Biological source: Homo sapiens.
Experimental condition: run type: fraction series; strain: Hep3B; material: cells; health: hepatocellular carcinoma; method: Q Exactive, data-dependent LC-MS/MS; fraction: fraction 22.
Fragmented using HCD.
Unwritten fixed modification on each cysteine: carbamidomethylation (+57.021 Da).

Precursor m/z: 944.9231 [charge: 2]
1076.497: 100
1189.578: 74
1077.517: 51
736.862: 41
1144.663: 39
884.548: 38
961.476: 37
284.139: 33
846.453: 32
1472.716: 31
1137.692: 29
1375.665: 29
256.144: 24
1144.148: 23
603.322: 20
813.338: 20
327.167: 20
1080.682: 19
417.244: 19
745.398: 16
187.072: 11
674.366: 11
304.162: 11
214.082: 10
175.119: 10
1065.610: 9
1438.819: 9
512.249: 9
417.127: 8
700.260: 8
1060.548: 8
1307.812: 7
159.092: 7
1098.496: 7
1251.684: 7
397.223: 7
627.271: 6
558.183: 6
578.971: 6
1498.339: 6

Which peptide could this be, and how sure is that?
1) GEDDPWLDDTAAWIER (0.99)

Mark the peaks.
{"immonium W": 159.09, "y1": 175.12, "b2": 187.07, "PW-CO internal": 256.14, "PW internal": 284.14, "y2": 304.16, "PWL internal": 397.22, "b4": 417.13, "y3": 417.24, "DPWL internal": 512.25, "y4": 603.32, "y5": 674.37, "b6": 700.26, "y12++": 736.86, "y6": 745.40, "b7": 813.34, "y7": 846.45, "y8": 961.48, "y9": 1076.50, "y10": 1189.58, "y11": 1375.67, "y12": 1472.72}